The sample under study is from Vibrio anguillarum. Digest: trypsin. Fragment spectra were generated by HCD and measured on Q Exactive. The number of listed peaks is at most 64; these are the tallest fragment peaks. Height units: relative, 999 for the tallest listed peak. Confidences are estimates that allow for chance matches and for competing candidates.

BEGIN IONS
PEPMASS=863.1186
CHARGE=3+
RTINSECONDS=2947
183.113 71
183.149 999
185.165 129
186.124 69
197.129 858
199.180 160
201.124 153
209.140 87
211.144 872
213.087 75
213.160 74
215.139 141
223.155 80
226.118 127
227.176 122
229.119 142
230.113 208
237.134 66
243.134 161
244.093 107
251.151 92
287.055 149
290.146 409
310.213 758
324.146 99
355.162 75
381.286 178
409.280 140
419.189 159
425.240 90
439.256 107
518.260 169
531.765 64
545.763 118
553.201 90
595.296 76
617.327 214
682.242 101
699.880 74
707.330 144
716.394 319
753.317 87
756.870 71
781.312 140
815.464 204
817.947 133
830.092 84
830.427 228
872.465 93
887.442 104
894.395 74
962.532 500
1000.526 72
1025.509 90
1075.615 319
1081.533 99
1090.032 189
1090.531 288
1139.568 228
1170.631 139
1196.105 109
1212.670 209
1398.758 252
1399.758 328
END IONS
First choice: VPLVEDDNAHVWHLFVVVVEDR 0.99
Modified residues: none; Molecular formula: C119H179N31O34; Mass error: +4.2 ppm; Backbone bonds with an ion: 17 of 21; Stretches of unproven order: D6-A9, D21-R22
Annotation:
int PL-28	183.15
int LV-28	185.17
b2	197.13
int VE-28	201.12
int HV-28	209.14
int PL	211.14
int LV	213.16
int HL-28	223.16
int VE	229.12
int HV	237.13
int HL	251.15
y2	290.15
b3	310.21
int WH	324.15
a4	381.29
b4	409.28
y3	419.19
int PLVE	439.26
y4	518.26
b10^2	545.76
b11^2	595.30
y5	617.33
y11^2	699.88
y6	716.39
b13^2	756.87
y7	815.46
y13^2	817.95
y21^3	830.09
y21^3 iso1	830.43
y8	962.53
y17^2	1025.51
y9	1075.62
y18-17^2	1081.53
y18^2	1090.03
y18^2 iso1	1090.53
y19^2	1139.57
y20^2	1196.11
y10	1212.67
y11	1398.76
y11 iso1	1399.76